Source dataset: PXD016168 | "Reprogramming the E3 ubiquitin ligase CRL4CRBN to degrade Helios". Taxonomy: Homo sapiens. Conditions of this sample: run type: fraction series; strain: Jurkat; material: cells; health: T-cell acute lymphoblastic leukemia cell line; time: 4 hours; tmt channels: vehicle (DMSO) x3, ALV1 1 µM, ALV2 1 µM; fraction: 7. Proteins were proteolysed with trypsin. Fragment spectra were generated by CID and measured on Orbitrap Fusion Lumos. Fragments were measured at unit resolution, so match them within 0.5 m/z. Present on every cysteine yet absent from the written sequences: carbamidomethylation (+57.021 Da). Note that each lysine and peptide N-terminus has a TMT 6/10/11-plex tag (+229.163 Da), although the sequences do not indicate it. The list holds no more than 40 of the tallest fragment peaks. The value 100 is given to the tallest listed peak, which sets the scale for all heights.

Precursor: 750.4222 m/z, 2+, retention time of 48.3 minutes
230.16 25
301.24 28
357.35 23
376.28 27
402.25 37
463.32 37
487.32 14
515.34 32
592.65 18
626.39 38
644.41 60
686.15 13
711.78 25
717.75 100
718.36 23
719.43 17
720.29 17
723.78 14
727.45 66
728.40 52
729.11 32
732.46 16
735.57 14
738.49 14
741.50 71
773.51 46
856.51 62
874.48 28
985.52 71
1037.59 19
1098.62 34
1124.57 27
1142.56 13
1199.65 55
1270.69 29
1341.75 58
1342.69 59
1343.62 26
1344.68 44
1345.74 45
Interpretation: ATIEETYSK, firm
Modified residues: only the fixed ones
Calculated monoisotopic mass: 1498.8285 Da
Matched intensity: 53%
Cleavages seen: 8 of 8
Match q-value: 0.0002
Source protein: F-BAR domain only protein 1 (FCHO1, O14526)
Measured neutral mass: 1498.830 Da
Order not fixed by the main ion series: none
Peak annotations: 376.28 -> y1, 463.32 -> y2, 626.39 -> y3, 727.45 -> y4, 856.51 -> y5, 985.52 -> y6, 1098.62 -> y7, 1199.65 -> y8, 301.24 -> b1, 402.25 -> b2, 515.34 -> b3, 644.41 -> b4, 773.51 -> b5, 874.48 -> b6, 1037.59 -> b7, 1124.57 -> b8, 487.32 -> a3, 741.50 -> precursor-18^2+